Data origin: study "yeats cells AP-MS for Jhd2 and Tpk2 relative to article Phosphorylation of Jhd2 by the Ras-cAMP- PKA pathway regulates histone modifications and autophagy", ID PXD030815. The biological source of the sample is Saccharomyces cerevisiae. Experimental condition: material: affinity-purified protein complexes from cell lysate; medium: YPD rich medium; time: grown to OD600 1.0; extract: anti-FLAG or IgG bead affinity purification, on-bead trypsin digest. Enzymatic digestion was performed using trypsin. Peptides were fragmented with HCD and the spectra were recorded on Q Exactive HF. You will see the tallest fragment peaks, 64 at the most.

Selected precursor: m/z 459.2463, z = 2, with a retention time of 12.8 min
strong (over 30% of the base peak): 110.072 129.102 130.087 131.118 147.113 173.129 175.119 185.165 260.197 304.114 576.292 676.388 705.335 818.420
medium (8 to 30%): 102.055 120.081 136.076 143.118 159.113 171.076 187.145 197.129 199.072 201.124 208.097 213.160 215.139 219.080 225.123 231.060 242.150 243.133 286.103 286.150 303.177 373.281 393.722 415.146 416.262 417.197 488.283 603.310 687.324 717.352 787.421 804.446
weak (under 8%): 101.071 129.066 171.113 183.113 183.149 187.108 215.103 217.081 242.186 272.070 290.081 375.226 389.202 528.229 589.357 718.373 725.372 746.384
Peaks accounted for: 101.07 [immonium Q] | 102.06 [immonium E] | 175.12 [y1] | 185.17 [a2] | 213.16 [b2] | 286.15 [y2-NH3] | 303.18 [y2] | 416.26 [y3] | 576.29 [y4] | 687.32 [y5-H2O] | 705.34 [y5] | 725.37 [b6-H2O] | 818.42 [y6]
Proposed peptide: VLEC(cam)LQR
Chance of being right: 99%
Runners-up: nothing close
Elemental formula: C38H68N12O12S
Theoretical neutral mass: 916.4800 Da
Precursor mass error: -2.2 ppm
Cleavages seen: 6 of 6
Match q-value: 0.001
Measured neutral mass: 916.478 Da
Residues the ladder does not order: none
Likely co-fragmented peptide: LQSSEILK/2 at m/z 459.27, with 147.11 [y1] | 242.15 [b2] | 260.20 [y2] | 373.28 [y3] | 589.36 [y5] | 676.39 [y6] | 804.45 [y7]